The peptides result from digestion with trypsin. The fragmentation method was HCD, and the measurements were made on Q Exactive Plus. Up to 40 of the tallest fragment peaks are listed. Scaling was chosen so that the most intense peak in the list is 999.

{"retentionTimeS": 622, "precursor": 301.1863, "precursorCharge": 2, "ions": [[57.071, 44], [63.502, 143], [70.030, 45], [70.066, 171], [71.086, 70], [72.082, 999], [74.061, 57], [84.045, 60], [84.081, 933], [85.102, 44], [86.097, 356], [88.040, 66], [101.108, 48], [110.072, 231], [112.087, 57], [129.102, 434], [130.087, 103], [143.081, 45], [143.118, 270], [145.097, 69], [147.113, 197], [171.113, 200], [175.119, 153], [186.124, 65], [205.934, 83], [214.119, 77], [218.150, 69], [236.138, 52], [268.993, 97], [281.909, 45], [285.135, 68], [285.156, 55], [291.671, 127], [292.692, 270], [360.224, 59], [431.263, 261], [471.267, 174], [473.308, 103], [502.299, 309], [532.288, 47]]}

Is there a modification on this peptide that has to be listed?
No, none to report.

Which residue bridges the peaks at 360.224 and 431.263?
Gap 71.039: alanine (A), residue mass 71.037.

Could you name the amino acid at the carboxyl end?
K, lysine.

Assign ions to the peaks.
{"72.082": "immonium V", "84.081": "immonium K-NH3", "101.108": "immonium K", "129.102": "y1-H2O", "130.087": "y1-NH3", "143.118": "a2", "147.113": "y1", "171.113": "b2", "214.119": "internal AAA", "218.150": "y2", "285.156": "internal AAAA", "360.224": "y4", "431.263": "y5", "502.299": "y6"}

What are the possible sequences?
VAAAAAK (0.99)